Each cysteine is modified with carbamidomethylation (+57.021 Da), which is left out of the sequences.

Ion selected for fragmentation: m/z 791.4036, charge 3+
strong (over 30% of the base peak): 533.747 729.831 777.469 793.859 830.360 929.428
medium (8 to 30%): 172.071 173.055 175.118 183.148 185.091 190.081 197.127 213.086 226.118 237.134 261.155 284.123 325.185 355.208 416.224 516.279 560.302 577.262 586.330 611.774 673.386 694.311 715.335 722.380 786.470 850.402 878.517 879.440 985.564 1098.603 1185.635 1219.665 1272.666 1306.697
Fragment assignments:
261.155 y2
560.302 y5
673.386 y6
786.470 y7
985.564 y9
1219.665 y11
1306.697 y12
722.380 y13^2+
715.335 b6
830.360 b7
929.428 b8
533.747 b9^2+
577.262 b10^2+
694.311 b12^2+
729.831 b13^2+
793.859 b14^2+
850.402 b15^2+
611.774 b11-H2O^2+
237.134 VH internal
Assignment: TRDVQDDVHSSFAQLLGELNK - 0.90
Share of listed intensity explained: 62% | Backbone bonds with an ion: 11 of 20 | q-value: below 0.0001 | Source protein: Serpin B6 (LOC115569725, A0A671Z396) | Measured neutral mass: 2371.189 Da | Residues the ladder does not order: T1-D6, S11-F12, G17-L19, N20-K21

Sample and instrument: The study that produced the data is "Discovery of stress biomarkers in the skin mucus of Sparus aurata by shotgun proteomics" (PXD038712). Sample organism: Sparus aurata. Conditions of this sample: material: skin mucus; treatment: hypoxia. Protease for the digest: trypsin. Recorded on Q Exactive.